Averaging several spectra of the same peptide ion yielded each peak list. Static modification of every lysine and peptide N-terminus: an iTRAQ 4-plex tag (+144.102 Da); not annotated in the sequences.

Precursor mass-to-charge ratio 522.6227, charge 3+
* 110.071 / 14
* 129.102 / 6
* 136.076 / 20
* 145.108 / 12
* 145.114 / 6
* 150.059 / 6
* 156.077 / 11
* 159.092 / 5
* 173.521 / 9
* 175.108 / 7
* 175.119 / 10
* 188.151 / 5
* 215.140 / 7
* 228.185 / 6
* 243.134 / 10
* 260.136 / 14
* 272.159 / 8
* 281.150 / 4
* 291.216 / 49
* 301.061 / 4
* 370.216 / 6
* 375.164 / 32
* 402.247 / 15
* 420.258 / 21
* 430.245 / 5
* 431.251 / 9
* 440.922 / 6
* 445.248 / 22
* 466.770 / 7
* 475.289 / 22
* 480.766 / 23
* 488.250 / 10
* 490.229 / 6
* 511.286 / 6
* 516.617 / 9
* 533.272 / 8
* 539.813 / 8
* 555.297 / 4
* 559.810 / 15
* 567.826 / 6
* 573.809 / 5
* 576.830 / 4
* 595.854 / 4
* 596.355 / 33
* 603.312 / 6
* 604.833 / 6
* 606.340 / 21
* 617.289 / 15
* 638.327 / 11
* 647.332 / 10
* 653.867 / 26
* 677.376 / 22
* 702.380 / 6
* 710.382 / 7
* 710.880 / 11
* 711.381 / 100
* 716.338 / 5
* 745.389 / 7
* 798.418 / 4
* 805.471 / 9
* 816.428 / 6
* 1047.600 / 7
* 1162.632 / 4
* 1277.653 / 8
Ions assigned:
y1 +K 291.216
y2 +E 420.258
y3 +W 606.340
y4 +A 677.376
y5^2 +K 475.289
y6^2 +E 539.813
y7^2 +L 596.355
y8^2 +D 653.867
b1 +D 260.136
b2 +D 375.164
b3 +L 488.250
b4 +E 617.289
b5^2 +K 445.248
b6^2 +A 480.766
b7^2 +W 573.809
b8^2 +E 638.327
y2-18 402.247
precursor-18^3 516.617
internal LE-28 215.140
internal LE 243.134
imm(W) 159.092
intact tag 145.108
Potential peptides: {"DDLEKAWEK": "99%"}
Formula: C62[13C]9H112N15[15N]3O21 | Calculated monoisotopic mass: 1564.8462 Da | Explained intensity: 50% | Residues the ladder does not order: none

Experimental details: Sample: Plasmodium falciparum. For these spectra the fragmentation method was HCD.